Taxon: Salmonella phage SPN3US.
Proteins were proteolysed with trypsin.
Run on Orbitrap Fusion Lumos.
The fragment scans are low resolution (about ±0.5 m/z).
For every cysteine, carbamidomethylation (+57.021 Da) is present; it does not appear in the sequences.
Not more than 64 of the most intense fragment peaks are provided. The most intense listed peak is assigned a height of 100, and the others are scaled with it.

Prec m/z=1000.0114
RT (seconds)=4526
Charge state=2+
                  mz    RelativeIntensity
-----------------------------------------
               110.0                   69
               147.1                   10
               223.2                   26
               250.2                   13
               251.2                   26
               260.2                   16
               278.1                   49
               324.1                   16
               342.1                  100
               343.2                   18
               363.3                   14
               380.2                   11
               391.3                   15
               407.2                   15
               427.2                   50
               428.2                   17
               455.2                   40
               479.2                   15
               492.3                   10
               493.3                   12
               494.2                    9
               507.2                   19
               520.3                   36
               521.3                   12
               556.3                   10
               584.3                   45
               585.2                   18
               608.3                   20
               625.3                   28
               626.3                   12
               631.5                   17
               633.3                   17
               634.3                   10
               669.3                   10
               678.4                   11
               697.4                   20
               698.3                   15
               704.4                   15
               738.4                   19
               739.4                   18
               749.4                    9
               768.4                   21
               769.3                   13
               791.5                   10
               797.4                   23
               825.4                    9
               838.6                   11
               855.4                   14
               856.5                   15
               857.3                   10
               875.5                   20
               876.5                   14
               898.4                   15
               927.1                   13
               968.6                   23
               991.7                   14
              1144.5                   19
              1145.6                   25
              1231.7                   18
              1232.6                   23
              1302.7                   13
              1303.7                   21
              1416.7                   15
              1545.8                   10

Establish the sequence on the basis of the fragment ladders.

A neutral mass of 1998.008 Da follows from the precursor at m/z 1000.0114 with charge 2+.

y ladder from the C-terminus, baseline water + proton = 19.018:
y1 147.1: +128.1 = K/Q
y2 260.2: +113.1 = L/I
y3 407.2: +147.0 = F
y ion 625.3: +218.1 = a gap, perhaps A + F, or A + M(+15.99), or M + S
y ion 738.4: +113.1 = L/I
y ion 875.5: +137.1 = H
y ion 1144.5: +269.0 = a gap, perhaps L/I + R
y ion 1231.7: +87.2 = S
y ion 1302.7: +71.0 = A
From the final y ion to the full peptide (MH+): 696.3 = a gap of unknown composition

The b series is read from the N-terminus and starts from a proton (1.007):
b ion 342.1: +341.1 = a gap of unknown composition
b ion 455.2: +113.1 = L/I
b ion 584.3: +129.1 = E
b ion 697.4: +113.1 = L/I
b ion 768.4: +71.0 = A
b ion 855.4: +87.0 = S

Partial sequence: [341.1 Da]LELAS[269.0 Da]HL[218.1 Da]FL(K/Q). L = Leu or Ile.

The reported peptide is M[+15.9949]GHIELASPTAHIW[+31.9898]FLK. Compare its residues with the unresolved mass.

Gap 341.1 -> M[+15.9949]GH (341.116)
Gap 269.0 -> PTA (269.138)
Gap 218.1 -> W[+31.9898] (218.069)
Peptide mass: 1998.003 Da (calculated).

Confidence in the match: 90%
Ions assigned: y1+ at 147.1, y2+ at 260.2, y3+ at 407.2, y4+ at 625.3, y5+ at 738.4, y6+ at 875.5, y9+ at 1144.5, y10+ at 1231.7, y11+ at 1302.7, b3+ at 342.1, b4+ at 455.2, b5+ at 584.3, b6+ at 697.4, b7+ at 768.4, b8+ at 855.4, b12++ at 631.5, y4-NH3+ at 608.3, b3-H2O+ at 324.1, a4+ at 427.2, a5+ at 556.3, a6+ at 669.3, immonium H at 110.0, b5+ iso1 at 585.2, y4+ iso1 at 626.3, b7+ iso1 at 769.3, y6+ iso1 at 876.5